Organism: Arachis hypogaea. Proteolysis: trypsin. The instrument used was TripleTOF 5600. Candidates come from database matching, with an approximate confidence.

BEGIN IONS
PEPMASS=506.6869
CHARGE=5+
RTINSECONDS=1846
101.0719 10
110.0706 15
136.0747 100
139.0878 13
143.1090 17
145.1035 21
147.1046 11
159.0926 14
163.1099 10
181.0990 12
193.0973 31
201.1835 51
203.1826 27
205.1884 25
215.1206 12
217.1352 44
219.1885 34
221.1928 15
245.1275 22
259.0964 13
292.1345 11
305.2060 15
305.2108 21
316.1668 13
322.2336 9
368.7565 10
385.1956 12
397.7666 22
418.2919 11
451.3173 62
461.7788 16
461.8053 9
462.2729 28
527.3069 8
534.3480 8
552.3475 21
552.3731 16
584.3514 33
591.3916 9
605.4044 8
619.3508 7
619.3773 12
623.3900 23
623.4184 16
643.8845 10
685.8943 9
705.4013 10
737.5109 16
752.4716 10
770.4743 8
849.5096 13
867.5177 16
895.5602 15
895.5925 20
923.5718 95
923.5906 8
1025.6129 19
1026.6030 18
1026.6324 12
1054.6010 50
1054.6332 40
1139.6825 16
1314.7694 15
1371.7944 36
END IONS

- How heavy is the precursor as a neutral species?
  2528.398 Da, obtained as 5 × (m/z − 1.00728).

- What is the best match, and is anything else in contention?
  (+304.21)-K(+304.21)GEMIFGYQPFATK(+304.21)
Reliability: 0.95

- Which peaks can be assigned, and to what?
  immonium Y (136.0747); b3 (923.5718); y1 (451.3173); int. MI-CO (217.1352); b4 (1054.6332); b7 (1371.7944); b5++ (584.3514); y3 (623.3900); int. MI (245.1275); b2++ (397.7666); cleaved tag (305.2108); a3 (895.5925); y2 (552.3731); y5 (867.5177); b1 (737.5109); b6 (1314.7694); int. PFA (316.1668); y5-H2O (849.5096); a4 (1026.6324); immonium Q (101.0719); y4-H2O (752.4716); y3-H2O (605.4044); y4 (770.4743); y2-H2O (534.3480)

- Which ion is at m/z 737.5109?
  The peak at m/z 737.5109 is b1: the first residue (K), charge 1+.